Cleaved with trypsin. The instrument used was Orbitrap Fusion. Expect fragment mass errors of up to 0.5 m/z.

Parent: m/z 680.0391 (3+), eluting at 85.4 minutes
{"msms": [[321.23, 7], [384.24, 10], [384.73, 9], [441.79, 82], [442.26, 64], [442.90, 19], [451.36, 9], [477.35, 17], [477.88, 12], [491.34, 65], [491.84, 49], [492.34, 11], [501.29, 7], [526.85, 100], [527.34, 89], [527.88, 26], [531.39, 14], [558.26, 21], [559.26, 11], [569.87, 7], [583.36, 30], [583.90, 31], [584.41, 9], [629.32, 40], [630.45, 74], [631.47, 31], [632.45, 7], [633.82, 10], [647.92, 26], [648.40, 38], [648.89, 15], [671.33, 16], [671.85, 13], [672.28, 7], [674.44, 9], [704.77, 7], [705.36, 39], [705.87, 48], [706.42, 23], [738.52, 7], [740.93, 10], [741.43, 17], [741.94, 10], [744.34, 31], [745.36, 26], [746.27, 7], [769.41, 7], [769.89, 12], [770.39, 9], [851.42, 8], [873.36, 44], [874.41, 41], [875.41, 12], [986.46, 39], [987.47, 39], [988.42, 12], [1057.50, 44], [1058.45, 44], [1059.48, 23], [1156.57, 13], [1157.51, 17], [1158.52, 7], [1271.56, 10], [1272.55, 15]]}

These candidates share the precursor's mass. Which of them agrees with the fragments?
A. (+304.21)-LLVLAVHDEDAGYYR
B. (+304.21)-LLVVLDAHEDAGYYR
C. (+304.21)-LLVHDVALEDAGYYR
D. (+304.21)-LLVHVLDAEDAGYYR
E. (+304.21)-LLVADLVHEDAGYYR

Result: C, (+304.21)-LLVHDVALEDAGYYR. Matched fragment ions of the b and y series: 16 for A, 14 for B, 22 for C, 17 for D and 14 for E.

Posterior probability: 99%
Ion assignments: 321.23 y2-NH3, 384.24 b4(2+), 441.79 b5(2+), 491.34 b6(2+), 501.29 y3, 526.85 b7(2+), 531.39 b2, 558.26 y4, 569.87 y10-H2O(2+), 583.36 b8(2+), 629.32 y5, 630.45 b3, 631.47 b3 isotope, 647.92 b9(2+), 704.77 y12(2+), 705.87 b10(2+), 740.93 b11(2+), 744.34 y6, 769.89 b12(2+), 851.42 b13(2+), 873.36 y7, 986.46 y8, 1057.50 y9, 1156.57 y10, 1271.56 y11